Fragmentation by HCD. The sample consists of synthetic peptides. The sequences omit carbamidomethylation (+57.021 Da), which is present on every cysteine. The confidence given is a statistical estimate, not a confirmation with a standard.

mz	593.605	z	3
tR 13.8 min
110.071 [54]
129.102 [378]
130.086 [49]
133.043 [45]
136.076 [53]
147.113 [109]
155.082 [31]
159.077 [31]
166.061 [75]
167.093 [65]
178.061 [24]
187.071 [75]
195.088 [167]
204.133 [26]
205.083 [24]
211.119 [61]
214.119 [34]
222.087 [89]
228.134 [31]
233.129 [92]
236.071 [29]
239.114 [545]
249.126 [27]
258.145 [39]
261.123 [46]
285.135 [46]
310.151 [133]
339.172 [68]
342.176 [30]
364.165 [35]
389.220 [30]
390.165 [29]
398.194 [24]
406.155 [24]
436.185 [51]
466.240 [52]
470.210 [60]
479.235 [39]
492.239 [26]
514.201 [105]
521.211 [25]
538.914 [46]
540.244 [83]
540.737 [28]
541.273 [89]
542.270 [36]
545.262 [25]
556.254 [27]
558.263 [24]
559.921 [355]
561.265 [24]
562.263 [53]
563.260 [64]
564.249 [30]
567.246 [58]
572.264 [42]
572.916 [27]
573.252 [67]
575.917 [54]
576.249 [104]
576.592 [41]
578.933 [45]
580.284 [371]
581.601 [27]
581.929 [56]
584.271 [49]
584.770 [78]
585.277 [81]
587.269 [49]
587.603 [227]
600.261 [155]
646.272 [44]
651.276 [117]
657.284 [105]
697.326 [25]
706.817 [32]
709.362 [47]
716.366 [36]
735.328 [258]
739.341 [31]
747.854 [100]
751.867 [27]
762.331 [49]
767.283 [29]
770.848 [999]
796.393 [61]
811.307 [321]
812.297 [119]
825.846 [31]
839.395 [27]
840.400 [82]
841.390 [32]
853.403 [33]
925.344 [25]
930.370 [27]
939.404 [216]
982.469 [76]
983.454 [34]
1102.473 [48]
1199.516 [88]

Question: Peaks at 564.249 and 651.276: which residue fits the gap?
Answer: That is a gap of 87.027, so it matches serine (S) (residue mass 87.032).

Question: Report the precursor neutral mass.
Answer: Multiplying (m/z − 1.00728) by 3 gives a neutral mass of 1777.793 Da.

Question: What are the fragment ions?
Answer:
* 110.071 = Imm-H
* 129.102 = y1-H2O
* 130.086 = y1-NH3
* 133.043 = Imm-C(cam)
* 136.076 = Imm-Y
* 147.113 = y1
* 211.119 = a2
* 214.119 = int VN
* 228.134 = int AGV
* 233.129 = int PY-CO
* 239.114 = b2
* 258.145 = y2-H2O
* 261.123 = int PY
* 310.151 = b3
* 339.172 = b7++
* 342.176 = int AGVN
* 389.220 = int PYK
* 406.155 = y6++
* 436.185 = y3
* 466.240 = b5
* 556.254 = b10-NH3++
* 559.921 = y14+++
* 563.260 = b6-NH3
* 564.249 = y4
* 580.284 = b6
* 587.603 = precursor-H2O+++
* 600.261 = y9++
* 651.276 = y5
* 657.284 = y10++
* 706.817 = y11++
* 735.328 = y12++
* 762.331 = y13-NH3++
* 770.848 = y13++
* 811.307 = y6
* 840.400 = b8
* 939.404 = y7
* 1102.473 = y8
* 1199.516 = y9

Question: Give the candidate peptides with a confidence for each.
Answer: {"THAGVNPYKCSQCEK": "secure"}